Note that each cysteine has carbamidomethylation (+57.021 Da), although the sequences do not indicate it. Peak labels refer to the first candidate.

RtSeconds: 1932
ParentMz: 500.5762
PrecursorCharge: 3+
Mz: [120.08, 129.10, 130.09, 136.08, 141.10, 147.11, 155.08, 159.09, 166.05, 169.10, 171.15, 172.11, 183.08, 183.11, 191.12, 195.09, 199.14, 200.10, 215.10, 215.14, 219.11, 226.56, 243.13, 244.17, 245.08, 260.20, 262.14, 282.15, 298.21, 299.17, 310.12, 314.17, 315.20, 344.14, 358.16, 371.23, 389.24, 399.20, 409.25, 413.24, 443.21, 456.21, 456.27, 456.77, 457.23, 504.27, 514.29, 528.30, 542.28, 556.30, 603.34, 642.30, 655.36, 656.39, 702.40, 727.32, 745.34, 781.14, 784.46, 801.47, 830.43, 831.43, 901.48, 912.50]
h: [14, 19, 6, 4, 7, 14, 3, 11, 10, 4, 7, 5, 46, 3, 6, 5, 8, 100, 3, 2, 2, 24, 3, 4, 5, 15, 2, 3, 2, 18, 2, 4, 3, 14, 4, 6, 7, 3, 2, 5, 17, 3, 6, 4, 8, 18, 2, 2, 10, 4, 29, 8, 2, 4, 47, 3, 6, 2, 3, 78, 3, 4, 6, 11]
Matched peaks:
y1 +K 147.11
y2 +D 262.14
y3 +H 399.20
y3++ 200.10
y5 +WG 642.30
b7 745.34
y1-H2O 129.10
y1-NH3 130.09
b7-H2O 727.32
int GHD 310.12
immonium W 159.09
Best candidate: DGKLESDLWGHDK
ID confidence: about even, 45%
Other possibilities: DGKIESDLWGHDK (about even, 45%)
Likely also present: AQVVVDEIK (2+, m/z 500.79): y2 260.20, b3 299.17, y3 389.24, y4 504.27, y5 603.34, y6 702.40, y7 801.47

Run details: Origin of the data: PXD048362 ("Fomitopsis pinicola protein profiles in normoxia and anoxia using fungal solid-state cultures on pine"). Sampled organism(s): Fomitopsis pinicola. enzyme=trypsin. Mass spectrometer: Orbitrap Exploris 480.